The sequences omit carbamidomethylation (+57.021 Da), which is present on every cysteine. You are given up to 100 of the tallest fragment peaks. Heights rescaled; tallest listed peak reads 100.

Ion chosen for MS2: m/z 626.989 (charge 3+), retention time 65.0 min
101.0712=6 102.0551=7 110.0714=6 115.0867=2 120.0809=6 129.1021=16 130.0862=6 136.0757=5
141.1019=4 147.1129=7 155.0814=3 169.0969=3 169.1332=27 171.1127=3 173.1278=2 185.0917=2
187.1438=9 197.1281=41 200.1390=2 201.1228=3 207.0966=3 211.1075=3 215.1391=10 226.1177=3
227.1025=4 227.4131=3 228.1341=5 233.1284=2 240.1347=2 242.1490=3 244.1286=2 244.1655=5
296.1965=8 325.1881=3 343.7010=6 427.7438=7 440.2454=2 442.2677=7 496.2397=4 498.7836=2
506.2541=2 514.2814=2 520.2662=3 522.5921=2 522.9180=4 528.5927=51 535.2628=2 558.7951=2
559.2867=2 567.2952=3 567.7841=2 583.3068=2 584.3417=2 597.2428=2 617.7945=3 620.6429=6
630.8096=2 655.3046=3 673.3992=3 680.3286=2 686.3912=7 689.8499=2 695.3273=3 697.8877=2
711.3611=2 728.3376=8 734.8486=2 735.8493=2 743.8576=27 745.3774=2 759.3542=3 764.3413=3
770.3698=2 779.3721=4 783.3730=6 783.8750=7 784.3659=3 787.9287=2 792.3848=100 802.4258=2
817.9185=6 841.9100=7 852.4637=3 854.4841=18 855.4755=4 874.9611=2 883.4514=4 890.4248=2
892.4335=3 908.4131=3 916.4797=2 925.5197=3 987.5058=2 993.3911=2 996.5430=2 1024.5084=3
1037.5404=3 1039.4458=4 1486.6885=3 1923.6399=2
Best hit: VPVPPEGSEANEELRQK
Confidence: 0.99
Mods: none
Elemental formula: C80H131N23O29
Calculated monoisotopic mass: 1877.9483 Da
Bonds covered: 11 of 16
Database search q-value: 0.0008
Species: Homo sapiens
Neutral mass: 1877.945 Da
Interpreted peaks: 101.0712 imm. Q; 102.0551 imm. E; 129.1021 y1-H2O; 130.0862 y1-NH3; 147.1129 y1; 169.1332 a2; 197.1281 b2; 227.1025 internal-PE; 296.1965 b3; 528.5927 y14 3+; 558.7951 y9 2+; 630.8096 y11 2+; 673.3992 y5; 695.3273 y12 2+; 734.8486 y13-H2O 2+; 743.8576 y13 2+; 745.3774 b8-H2O; 783.3730 y14-H2O 2+; 783.8750 y14-NH3 2+; 792.3848 y14 2+; 802.4258 y6; 841.9100 y15 2+; 892.4335 b9; 916.4797 y7; 987.5058 y8; 1486.6885 y13

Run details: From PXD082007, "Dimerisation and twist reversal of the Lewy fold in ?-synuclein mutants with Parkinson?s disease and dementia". In terms of species, the sample is from Homo sapiens. Sample conditions: material: brain; extract: sarkosyl-insoluble fraction; method: label-free LC-MS/MS, Q Exactive Plus. Peptides were produced with trypsin as the protease. Fragment ions were generated by HCD.